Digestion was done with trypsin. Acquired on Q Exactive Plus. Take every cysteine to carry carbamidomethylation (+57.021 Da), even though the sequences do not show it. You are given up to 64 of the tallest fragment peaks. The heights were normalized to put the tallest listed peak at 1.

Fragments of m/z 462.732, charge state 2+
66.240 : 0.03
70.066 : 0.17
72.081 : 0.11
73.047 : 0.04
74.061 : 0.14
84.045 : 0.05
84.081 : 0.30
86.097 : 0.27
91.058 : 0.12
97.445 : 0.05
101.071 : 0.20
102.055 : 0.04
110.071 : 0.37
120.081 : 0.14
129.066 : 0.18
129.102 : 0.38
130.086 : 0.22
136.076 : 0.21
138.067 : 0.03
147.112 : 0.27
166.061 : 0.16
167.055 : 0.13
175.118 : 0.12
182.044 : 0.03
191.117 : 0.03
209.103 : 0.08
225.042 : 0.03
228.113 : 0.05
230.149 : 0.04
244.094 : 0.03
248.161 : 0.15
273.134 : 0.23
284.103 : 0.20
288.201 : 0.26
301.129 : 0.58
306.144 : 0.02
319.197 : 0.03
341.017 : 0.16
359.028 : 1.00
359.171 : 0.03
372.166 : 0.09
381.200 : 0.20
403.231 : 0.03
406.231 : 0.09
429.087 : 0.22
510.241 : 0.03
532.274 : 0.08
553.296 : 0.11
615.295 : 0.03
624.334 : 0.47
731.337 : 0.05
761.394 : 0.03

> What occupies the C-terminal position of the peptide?
Lysine (K)

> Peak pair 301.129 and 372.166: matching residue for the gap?
Gap of 71.037 observed, consistent with residue mass 71.037 for alanine (A).

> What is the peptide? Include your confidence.
YHAFSATK [0.99]

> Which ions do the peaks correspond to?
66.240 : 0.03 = ?
70.066 : 0.17 = ?
72.081 : 0.11 = ?
73.047 : 0.04 = ?
74.061 : 0.14 = Imm-T
84.045 : 0.05 = ?
84.081 : 0.30 = Imm-K-NH3
86.097 : 0.27 = ?
91.058 : 0.12 = ?
97.445 : 0.05 = ?
101.071 : 0.20 = ?
102.055 : 0.04 = ?
110.071 : 0.37 = Imm-H
120.081 : 0.14 = Imm-F
129.066 : 0.18 = ?
129.102 : 0.38 = y1-H2O
130.086 : 0.22 = y1-NH3
136.076 : 0.21 = Imm-Y
138.067 : 0.03 = ?
147.112 : 0.27 = y1
166.061 : 0.16 = ?
167.055 : 0.13 = ?
175.118 : 0.12 = ?
182.044 : 0.03 = ?
191.117 : 0.03 = ?
209.103 : 0.08 = ?
225.042 : 0.03 = ?
228.113 : 0.05 = ?
230.149 : 0.04 = y2-H2O
244.094 : 0.03 = ?
248.161 : 0.15 = y2
273.134 : 0.23 = a2
284.103 : 0.20 = ?
288.201 : 0.26 = ?
301.129 : 0.58 = b2
306.144 : 0.02 = internal AFS
319.197 : 0.03 = y3
341.017 : 0.16 = ?
359.028 : 1.00 = ?
359.171 : 0.03 = ?
372.166 : 0.09 = b3
381.200 : 0.20 = y7 2+
403.231 : 0.03 = ?
406.231 : 0.09 = y4
429.087 : 0.22 = ?
510.241 : 0.03 = ?
532.274 : 0.08 = ?
553.296 : 0.11 = y5
615.295 : 0.03 = ?
624.334 : 0.47 = y6
731.337 : 0.05 = ?
761.394 : 0.03 = y7